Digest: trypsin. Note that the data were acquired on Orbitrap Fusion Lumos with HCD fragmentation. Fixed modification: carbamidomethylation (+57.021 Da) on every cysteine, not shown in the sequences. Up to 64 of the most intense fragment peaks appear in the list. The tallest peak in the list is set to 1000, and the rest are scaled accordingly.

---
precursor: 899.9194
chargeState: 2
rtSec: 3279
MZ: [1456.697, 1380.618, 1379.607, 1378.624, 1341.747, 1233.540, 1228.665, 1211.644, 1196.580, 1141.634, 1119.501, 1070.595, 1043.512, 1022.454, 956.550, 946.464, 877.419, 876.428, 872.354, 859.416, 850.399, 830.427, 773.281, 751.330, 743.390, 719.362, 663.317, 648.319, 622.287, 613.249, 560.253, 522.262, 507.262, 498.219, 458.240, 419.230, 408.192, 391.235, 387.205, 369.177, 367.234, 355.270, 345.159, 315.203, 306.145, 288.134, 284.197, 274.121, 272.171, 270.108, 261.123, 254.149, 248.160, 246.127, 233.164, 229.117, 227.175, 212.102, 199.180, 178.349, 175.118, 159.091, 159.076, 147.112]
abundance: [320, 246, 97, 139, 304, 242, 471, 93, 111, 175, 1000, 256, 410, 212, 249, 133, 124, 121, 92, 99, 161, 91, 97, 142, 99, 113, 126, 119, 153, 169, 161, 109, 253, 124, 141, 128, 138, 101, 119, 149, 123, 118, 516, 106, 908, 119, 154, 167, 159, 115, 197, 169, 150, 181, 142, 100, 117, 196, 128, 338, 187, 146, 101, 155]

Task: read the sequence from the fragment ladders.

Precursor m/z 899.9194, charge 2+, neutral mass 1797.824 Da.

y fragments, read from the C-terminus, starting with one water and one proton (19.018):
y1 147.112: +128.094 = K
y2 248.160: +101.048 = T
y4 507.262: +259.102 = a gap that fits C(+57.02) + V, or M + Q (order open)
y5 622.287: +115.025 = D
y6 751.330: +129.043 = E
y7 850.399: +99.069 = V
y9 1022.454: +172.055 = a gap that fits D + G (order open)
y10 1119.501: +97.047 = P
y11 1233.540: +114.039 = N
y12 1380.618: +147.078 = F
The gap from the last y ion to the whole peptide (MH+) is 418.21, which corresponds to an unresolved gap

b series, read from the N-terminus, starting from a proton (1.007):
b2 159.076: +158.069 = a gap that fits A + S, or G + T (order open)
b3 306.145: +147.069 = F
b4 419.230: +113.085 = L/I

The steps fix (158.069 Da)FLFNP(172.055 Da)VED(259.102 Da)TK, where a mass stands for residues that they leave open. L stands for leucine or isoleucine, which have the same mass.

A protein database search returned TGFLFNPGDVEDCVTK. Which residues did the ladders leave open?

Gap 158.069 -> TG (158.069)
Gap 172.055 -> GD (172.048)
Gap 259.102 -> C[Carbamidomethyl]V (259.099)
Whole peptide: calculated 1797.824 Da, measured 1797.824.

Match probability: 0.99
Annotated peaks: y1 = 147.112, b2 = 159.076, y2 = 248.160, int PGD = 270.108, b3-18 = 288.134, b3 = 306.145, int PGDV = 369.177, a4 = 391.235, b4 = 419.230, int PGDVE = 498.219, y4 = 507.262, y10^2 = 560.253, int PGDVED = 613.249, y5 = 622.287, b6-17 = 663.317, y6 = 751.330, y7 = 850.399, y9 = 1022.454, y10 = 1119.501, y11 = 1233.540, y12 = 1380.618